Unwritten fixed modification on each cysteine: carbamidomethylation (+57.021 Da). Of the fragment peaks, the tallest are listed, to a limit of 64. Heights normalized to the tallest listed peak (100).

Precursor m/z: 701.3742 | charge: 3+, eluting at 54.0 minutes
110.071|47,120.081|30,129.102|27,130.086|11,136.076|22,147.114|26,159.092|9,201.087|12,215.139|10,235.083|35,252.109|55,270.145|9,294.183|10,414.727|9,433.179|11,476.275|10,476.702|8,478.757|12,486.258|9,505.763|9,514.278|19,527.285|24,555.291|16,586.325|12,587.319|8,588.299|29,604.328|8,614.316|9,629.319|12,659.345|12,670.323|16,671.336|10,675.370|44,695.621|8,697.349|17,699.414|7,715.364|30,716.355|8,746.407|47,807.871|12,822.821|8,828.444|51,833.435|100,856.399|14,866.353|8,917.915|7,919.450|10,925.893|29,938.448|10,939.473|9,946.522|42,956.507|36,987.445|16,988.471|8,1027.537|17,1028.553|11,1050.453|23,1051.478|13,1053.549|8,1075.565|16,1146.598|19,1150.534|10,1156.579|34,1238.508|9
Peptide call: KEEVQTLQAELSAAQTEVK (prob. 0.99)
Modified residues: none
Matched intensity: 53%
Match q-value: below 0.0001
Protein match: Coiled-coil domain-containing protein 186 (Ccdc186, Q8C9S4)
Residues: 668-686
Organism: Mus musculus
Observed mass: 2101.101 Da
Stretches of unproven order: K1-V4, T16-V18
Peaks accounted for: y_1-H2O = 129.102 | y_1-NH3 = 130.086 | y_1 = 147.114 | internal AE = 201.087 | internal TL = 215.139 | b_7 2+ = 414.727 | y_4 = 476.275 | b_8 2+ = 478.757 | b_4 = 486.258 | b_9-NH3 2+ = 505.763 | b_9 2+ = 514.278 | y_5-H2O = 586.325 | y_5 = 604.328 | b_5 = 614.316 | y_12-NH3 2+ = 629.319 | y_6 = 675.370 | b_6-H2O = 697.349 | b_6 = 715.364 | y_7 = 746.407 | b_7 = 828.444 | y_8 = 833.435 | b_8-NH3 = 939.473 | y_9 = 946.522 | b_8 = 956.507 | b_9 = 1027.537 | y_10 = 1075.565 | y_11 = 1146.598 | b_10 = 1156.579

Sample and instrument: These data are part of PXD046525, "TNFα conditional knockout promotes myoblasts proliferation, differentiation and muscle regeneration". The sample was obtained from Mus musculus. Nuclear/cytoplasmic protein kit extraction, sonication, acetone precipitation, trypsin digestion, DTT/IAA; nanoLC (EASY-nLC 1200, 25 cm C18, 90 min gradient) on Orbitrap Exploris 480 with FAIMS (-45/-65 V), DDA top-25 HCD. Enzyme used for proteolysis: trypsin. Measured on Orbitrap Exploris 480 (HCD).